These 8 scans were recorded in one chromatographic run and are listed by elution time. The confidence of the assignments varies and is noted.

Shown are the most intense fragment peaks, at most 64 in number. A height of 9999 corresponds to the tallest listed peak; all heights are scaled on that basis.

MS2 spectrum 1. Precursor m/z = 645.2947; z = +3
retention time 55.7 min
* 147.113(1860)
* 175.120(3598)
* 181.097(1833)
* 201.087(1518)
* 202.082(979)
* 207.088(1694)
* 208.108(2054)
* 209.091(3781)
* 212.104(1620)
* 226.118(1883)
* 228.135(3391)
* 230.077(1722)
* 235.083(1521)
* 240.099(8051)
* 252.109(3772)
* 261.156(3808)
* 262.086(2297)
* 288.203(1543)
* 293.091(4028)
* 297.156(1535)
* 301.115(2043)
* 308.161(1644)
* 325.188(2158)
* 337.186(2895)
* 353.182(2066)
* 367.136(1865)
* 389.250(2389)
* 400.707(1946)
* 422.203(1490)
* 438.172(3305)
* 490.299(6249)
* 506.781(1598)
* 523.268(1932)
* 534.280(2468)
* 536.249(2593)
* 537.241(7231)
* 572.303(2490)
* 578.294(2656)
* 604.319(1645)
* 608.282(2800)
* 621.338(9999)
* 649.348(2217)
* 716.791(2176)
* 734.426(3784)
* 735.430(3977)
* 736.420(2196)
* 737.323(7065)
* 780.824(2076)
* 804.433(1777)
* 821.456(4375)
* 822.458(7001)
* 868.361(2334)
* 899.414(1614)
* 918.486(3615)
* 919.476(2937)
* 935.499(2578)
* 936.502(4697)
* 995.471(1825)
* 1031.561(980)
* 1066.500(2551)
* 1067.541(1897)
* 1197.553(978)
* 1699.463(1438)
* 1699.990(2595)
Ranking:
- HNDAVAEMAEQVDQLNK and a sodium ion in place of a proton (+21.982 Da), position not fixed by the fragments | 0.90
Interpreted peaks: y1 = 147.113 | b2-NH3 = 235.083 | b2 = 252.109 | y2 = 261.156 | internal-NDA = 301.115 | b3 = 367.136 | b4 = 438.172 | b5 = 537.241 | b6 = 608.282 | b13++ = 716.791 | b7 = 737.323 | b14++ = 780.824 | b8 = 868.361 | y8 = 995.471 | y10 = 1197.553

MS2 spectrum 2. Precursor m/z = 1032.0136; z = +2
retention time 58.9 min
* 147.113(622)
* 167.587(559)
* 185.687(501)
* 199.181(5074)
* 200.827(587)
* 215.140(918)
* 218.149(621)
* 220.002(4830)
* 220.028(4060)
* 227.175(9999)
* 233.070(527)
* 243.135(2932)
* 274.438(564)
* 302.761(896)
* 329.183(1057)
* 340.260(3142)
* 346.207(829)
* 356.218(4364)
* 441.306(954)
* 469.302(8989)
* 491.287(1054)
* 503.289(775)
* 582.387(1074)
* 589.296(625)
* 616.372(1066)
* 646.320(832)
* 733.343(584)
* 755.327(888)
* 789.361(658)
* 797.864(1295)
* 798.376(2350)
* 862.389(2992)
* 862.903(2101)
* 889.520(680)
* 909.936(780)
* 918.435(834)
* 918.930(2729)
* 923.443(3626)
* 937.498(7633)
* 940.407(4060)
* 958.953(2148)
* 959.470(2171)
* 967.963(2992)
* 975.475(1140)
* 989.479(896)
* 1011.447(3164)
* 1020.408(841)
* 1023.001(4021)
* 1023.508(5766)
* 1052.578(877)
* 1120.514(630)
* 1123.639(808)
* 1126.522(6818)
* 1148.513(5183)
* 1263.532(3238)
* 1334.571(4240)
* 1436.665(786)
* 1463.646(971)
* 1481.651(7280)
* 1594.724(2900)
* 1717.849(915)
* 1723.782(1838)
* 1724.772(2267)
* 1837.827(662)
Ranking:
- LLIEIFADHAGQSGGGEQAK + a sodium ion in place of a proton (+21.982 Da) (site open) | 0.90
Interpreted peaks: y1 = 147.113 | a2 = 199.181 | internal-IE-CO = 215.140 | y2 = 218.149 | b2 = 227.175 | internal-IE = 243.135 | y3-NH3 = 329.183 | b3 = 340.260 | y3 = 346.207 | internal-LIE = 356.218 | a4 = 441.306 | b4 = 469.302 | internal-IEIF = 503.289 | b5 = 582.387 | y6 = 589.296 | y7 = 646.320 | y8 = 733.343 | y16-NH3++ = 789.361 | y16++ = 797.864 | y17++ = 862.389 | y18-H2O++ = 909.936 | y10 = 918.435 | y18++ = 918.930 | b18++ = 923.443 | b8 = 937.498 | b19++ = 958.953 | y19++ = 975.475 | y11 = 989.479 | precursor-H2O++ = 1023.001 | precursor-NH3++ = 1023.508 | y12 = 1126.522 | y13 = 1263.532 | y14 = 1334.571 | y15-H2O = 1463.646 | y15 = 1481.651 | y16 = 1594.724 | b17 = 1717.849 | y17 = 1723.782 | y17 isotope = 1724.772

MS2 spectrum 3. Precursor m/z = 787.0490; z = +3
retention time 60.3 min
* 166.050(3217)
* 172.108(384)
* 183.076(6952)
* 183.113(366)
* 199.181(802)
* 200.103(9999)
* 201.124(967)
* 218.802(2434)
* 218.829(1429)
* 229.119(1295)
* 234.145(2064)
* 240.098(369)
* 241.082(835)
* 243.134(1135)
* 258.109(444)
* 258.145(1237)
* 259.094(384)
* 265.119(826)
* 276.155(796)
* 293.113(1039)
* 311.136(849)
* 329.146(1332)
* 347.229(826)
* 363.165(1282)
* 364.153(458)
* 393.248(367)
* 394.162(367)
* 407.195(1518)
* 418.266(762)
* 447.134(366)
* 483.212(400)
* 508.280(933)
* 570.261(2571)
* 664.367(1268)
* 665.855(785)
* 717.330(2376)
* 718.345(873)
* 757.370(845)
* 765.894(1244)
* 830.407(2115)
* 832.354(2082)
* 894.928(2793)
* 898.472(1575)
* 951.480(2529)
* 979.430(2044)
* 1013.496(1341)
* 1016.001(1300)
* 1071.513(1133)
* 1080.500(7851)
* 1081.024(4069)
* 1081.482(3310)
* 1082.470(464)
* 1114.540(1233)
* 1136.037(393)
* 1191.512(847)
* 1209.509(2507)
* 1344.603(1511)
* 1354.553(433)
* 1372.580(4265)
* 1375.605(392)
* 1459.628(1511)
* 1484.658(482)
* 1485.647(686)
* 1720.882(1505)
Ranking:
- AQQ(deam)ELEEAEERADLAEQAISK | 0.95
Mods: deamidation on Q3; Order not shown by the fragments: A1-Q2, A8-E9, E10-Q17, S20-K21
Interpreted peaks: a2 = 172.108 | b2-NH3 = 183.076 | b2 = 200.103 | y4-NH3++ = 201.124 | internal-DL = 229.119 | y2 = 234.145 | internal-Q(deam)E-H2O = 241.082 | internal-EL = 243.134 | internal-QQ(deam) = 258.109 | internal-Q(deam)E = 259.094 | b3-H2O = 311.136 | b3 = 329.146 | y3 = 347.229 | y4 = 418.266 | y12++ = 665.855 | y14-NH3++ = 757.370 | y14++ = 765.894 | y15++ = 830.407 | y16++ = 894.928 | y17++ = 951.480 | y18++ = 1016.001 | y19-H2O++ = 1071.513 | y20-NH3++ = 1136.037

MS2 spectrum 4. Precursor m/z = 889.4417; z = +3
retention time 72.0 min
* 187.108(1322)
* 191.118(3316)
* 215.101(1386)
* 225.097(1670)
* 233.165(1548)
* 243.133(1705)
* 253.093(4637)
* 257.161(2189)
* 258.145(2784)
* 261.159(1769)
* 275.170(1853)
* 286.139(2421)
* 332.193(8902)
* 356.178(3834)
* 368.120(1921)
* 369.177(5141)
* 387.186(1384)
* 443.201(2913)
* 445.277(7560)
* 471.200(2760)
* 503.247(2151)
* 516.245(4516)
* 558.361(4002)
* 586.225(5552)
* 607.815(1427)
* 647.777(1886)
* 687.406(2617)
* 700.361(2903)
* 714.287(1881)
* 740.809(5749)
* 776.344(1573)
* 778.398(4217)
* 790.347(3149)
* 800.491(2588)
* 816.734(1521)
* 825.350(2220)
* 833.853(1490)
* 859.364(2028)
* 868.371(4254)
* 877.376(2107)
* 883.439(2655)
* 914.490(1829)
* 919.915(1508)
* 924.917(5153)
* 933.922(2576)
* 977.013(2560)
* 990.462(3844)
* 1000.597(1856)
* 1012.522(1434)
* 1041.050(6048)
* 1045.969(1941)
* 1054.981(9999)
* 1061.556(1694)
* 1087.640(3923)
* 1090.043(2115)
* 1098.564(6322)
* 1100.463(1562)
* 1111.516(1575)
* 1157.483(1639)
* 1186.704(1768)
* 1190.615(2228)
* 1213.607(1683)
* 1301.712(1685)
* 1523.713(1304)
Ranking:
- AFDHDGAGSIEH(cam)ADVSSILEILGQK | 0.55
- AFDHDGAGSIE(cam)HADVSSILEILGQK | 0.15
The site of the modification is ambiguous.
Interpreted peaks (best match): internal-VS = 187.108 | a2 = 191.118 | internal-DV = 215.101 | internal-DH-CO = 225.097 | internal-IE = 243.133 | internal-DH = 253.093 | y2-H2O = 257.161 | y2-NH3 = 258.145 | y2 = 275.170 | internal-ADV = 286.139 | y3 = 332.193 | internal-DHD = 368.120 | internal-GSIE = 387.186 | a4 = 443.201 | y4 = 445.277 | b4 = 471.200 | y5 = 558.361 | b5 = 586.225 | b12++ = 647.777 | y6 = 687.406 | b7 = 714.287 | b14++ = 740.809 | y22+++ = 778.398 | b15++ = 790.347 | y7 = 800.491 | y23+++ = 816.734 | b16++ = 833.853 | b17-H2O++ = 868.371 | b17++ = 877.376 | precursor-H2O+++ = 883.439 | b18-H2O++ = 924.917 | b18++ = 933.922 | y18++ = 977.013 | b19++ = 990.462 | y9 = 1000.597 | y19++ = 1012.522 | y20++ = 1041.050 | b20-H2O++ = 1045.969 | b20++ = 1054.981 | y10 = 1087.640 | y21-NH3++ = 1090.043 | y21++ = 1098.564 | b11 = 1100.463 | b21++ = 1111.516 | y11 = 1186.704

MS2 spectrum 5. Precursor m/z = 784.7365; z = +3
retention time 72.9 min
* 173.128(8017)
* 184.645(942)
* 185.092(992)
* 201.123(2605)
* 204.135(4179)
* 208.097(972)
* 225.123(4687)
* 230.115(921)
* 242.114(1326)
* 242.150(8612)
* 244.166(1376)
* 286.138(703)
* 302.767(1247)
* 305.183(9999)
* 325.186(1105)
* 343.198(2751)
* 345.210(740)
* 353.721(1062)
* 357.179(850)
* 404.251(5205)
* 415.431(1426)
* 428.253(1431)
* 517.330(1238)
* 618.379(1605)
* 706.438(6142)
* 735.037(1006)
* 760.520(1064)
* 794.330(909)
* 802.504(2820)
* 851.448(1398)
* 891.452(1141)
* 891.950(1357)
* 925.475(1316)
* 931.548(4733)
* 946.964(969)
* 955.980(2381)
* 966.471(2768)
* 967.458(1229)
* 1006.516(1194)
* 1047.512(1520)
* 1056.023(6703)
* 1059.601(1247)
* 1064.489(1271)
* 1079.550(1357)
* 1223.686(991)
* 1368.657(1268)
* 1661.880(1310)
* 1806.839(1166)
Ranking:
- IQTVENELDQTQEALTLVTGK and a sodium ion in place of a proton (+21.982 Da), position not fixed by the fragments | 0.90
Interpreted peaks: internal-TV-CO = 173.128 | internal-TV = 201.123 | y2 = 204.135 | b2-NH3 = 225.123 | internal-QT = 230.115 | b2 = 242.150 | y3 = 305.183 | b3-H2O = 325.186 | b3 = 343.198 | internal-LDQ = 357.179 | y4 = 404.251 | y5 = 517.330 | y6 = 618.379 | y8 = 802.504 | y16++ = 891.452 | y16++ isotope = 891.950 | y9 = 931.548 | y17-H2O++ = 946.964 | y17++ = 955.980 | y19-NH3++ = 1047.512 | y19++ = 1056.023 | y10 = 1059.601 | b9 = 1064.489

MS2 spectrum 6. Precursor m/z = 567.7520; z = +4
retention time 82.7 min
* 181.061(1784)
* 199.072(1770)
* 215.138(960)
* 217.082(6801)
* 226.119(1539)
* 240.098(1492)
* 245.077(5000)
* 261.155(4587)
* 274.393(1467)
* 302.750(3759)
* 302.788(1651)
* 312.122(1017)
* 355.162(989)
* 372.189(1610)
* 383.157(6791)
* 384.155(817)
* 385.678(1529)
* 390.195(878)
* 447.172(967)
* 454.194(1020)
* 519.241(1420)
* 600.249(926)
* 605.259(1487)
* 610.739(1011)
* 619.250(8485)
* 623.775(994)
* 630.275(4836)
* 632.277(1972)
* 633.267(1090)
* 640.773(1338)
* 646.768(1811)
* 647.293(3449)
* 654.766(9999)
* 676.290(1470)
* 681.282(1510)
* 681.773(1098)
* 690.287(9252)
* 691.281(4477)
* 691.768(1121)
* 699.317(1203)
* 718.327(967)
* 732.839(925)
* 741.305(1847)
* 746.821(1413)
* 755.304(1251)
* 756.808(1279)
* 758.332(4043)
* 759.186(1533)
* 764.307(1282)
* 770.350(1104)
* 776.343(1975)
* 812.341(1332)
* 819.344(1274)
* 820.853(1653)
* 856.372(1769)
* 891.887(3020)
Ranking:
- DELQAALEEAEAALEQEENK + a calcium ion in place of two protons (+37.947 Da) (site open) | 0.90
Interpreted peaks: a2 = 217.082 | b2 = 245.077 | y2 = 261.155 | y3-H2O = 372.189 | y3 = 390.195 | y4 = 519.241 | y5-NH3 = 630.275 | y5 = 647.293 | y13-H2O++ = 755.304 | y6-H2O = 758.332 | y13++ = 764.307 | y6 = 776.343 | y14-NH3++ = 812.341 | y14++ = 820.853 | y15++ = 856.372 | y16++ = 891.887

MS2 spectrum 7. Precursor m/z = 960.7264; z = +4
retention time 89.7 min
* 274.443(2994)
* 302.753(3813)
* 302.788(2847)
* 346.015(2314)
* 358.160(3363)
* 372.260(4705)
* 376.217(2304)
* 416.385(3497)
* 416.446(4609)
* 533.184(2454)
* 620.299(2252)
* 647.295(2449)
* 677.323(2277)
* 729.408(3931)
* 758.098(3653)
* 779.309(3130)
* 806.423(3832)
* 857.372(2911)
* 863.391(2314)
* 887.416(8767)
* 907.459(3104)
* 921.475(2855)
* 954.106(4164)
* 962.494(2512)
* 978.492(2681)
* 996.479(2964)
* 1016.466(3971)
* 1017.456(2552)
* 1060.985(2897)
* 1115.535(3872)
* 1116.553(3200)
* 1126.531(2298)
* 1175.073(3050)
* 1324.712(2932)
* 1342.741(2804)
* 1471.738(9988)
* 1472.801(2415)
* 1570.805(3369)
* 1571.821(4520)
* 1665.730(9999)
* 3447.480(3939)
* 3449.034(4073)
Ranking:
- AAVMDVSNVEVIYVVEEYEEVEEEEIIEEVKPK via the M+1 peak | 0.90
Mods: none; Taxon: Drosophila melanogaster; Order not shown by the fragments: A1-V9, I12-V14, V15-E16, Y18-E20, E22-I27, E28-V30, K31-K33
Interpreted peaks: internal-VEE = 358.160 | y3 = 372.260 | internal-VIY = 376.217 | y6 = 729.408 | b9 = 887.416 | y16++ = 996.479 | b10 = 1016.466 | y17++ = 1060.985 | b11 = 1115.535 | y19++ = 1175.073 | y12 = 1471.738 | y13 = 1570.805 | b15-H2O = 1571.821

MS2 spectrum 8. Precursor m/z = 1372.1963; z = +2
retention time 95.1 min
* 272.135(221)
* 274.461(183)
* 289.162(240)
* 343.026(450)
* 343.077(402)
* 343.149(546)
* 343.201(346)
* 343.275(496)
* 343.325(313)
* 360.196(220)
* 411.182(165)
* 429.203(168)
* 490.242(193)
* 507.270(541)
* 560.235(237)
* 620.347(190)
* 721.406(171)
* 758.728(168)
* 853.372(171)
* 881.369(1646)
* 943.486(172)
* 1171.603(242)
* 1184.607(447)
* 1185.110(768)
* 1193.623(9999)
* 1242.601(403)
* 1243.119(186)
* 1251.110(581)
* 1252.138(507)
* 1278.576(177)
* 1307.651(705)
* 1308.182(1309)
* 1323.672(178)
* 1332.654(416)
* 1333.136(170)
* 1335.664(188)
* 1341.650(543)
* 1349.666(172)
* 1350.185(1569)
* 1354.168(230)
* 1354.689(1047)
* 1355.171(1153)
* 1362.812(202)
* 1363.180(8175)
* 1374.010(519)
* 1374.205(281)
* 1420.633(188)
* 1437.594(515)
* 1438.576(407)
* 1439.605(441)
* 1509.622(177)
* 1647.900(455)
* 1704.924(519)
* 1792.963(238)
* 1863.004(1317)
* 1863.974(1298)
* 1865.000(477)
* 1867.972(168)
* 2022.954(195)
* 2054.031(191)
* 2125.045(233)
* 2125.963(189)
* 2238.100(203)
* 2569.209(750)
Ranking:
- ELDAMLGEASGPINFTQLLTLFANR, carrying a sodium ion in place of a proton (+21.982 Da) at an undetermined site | 0.90
Interpreted peaks: y2-NH3 = 272.135 | y2 = 289.162 | y3 = 360.196 | b4-H2O = 411.182 | b4 = 429.203 | y4-NH3 = 490.242 | y4 = 507.270 | b5 = 560.235 | y5 = 620.347 | y6 = 721.406 | a8 = 853.372 | b8 = 881.369 | y22-H2O++ = 1184.607 | y22-NH3++ = 1185.110 | y22++ = 1193.623 | y23-NH3++ = 1242.601 | y23++ = 1251.110 | y24++ = 1307.651 | precursor-H2O++ = 1363.180 | b14 = 1420.633 | y14 = 1647.900 | y15 = 1704.924 | y17 = 1863.004 | b19 = 2022.954 | y19-NH3 = 2054.031 | b24 = 2569.209

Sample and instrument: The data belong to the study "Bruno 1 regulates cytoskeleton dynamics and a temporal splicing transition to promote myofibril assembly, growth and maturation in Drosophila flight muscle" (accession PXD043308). Source species: Drosophila melanogaster. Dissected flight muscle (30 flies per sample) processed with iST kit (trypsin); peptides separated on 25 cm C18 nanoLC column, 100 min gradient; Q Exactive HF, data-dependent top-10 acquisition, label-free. The sample: material: flight muscle. enzyme=trypsin. The measurements used Q Exactive HF as the mass spectrometer and HCD for fragmentation.